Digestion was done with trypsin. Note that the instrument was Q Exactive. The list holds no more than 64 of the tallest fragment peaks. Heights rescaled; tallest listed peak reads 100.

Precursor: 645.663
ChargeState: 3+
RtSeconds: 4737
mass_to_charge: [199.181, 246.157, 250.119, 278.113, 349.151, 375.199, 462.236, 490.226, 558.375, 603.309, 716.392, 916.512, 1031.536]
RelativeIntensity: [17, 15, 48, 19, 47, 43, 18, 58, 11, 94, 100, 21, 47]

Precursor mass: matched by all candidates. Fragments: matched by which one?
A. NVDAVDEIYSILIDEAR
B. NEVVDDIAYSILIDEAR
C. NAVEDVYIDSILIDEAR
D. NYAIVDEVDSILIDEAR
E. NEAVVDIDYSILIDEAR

NYAIVDEVDSILIDEAR, candidate D. b and y ions with a match: 6 for A, 6 for B, 7 for C, 10 for D and 6 for E.

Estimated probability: 99%
Fragment ions: {"y2": 246.157, "a2": 250.119, "b2": 278.113, "b3": 349.151, "y3": 375.199, "b4": 462.236, "y4": 490.226, "y5": 603.309, "y6": 716.392, "y8": 916.512, "y9": 1031.536}